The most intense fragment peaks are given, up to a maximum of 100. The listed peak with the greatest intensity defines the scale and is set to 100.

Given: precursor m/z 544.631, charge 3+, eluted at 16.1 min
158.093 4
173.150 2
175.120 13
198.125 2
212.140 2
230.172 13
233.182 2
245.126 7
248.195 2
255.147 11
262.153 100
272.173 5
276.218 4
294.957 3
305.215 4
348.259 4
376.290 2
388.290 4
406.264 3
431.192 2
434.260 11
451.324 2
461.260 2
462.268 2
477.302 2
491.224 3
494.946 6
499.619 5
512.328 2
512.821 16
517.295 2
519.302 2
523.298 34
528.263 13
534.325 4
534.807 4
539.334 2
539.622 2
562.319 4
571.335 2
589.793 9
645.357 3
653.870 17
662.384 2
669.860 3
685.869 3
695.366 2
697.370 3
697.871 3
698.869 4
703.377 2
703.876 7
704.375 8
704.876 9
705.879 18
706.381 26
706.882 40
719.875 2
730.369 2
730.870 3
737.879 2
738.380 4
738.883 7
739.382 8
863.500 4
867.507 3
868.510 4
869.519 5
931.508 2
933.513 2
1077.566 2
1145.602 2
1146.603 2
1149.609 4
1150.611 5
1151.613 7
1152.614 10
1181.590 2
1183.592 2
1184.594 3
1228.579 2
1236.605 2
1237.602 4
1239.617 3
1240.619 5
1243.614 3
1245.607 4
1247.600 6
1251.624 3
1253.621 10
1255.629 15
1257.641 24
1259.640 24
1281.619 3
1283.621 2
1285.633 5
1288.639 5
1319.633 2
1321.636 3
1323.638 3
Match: (tmtpro)-EQM(ox)K(tmtpro)NDSR
Confidence in the match: high
Calculated mass: 1630.8594 Da
Share of listed intensity explained: 30%
Backbone bonds with an ion: 6 of 7
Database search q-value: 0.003
From protein: Asparagine--tRNA ligase, cytoplasmic (Nars1, Q8BP47)
Location: 84-91
Stretches of unproven order: N5-D6
Peak labels:
158.093,y1-NH3
175.120,y1
245.126,y2-NH3
262.153,y2
305.215,cleaved tag
406.264,a1
434.260,b1
462.268,y5++
491.224,y4
523.298,precursor-CH4SO+++
534.325,a2
562.319,b2
571.335,b4++
645.357,b3-CH4SO
662.384,int. K(tmtpro)ND
685.869,b6++
1181.590,y7-NH3

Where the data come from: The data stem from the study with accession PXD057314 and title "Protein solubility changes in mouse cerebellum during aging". Sample origin: Mus musculus. Sample details: run type: fraction series; material: cerebellum; fraction: 64. The protein sample was treated with trypsin for digestion. The spectra come from Orbitrap Exploris 480, and fragmentation was by HCD.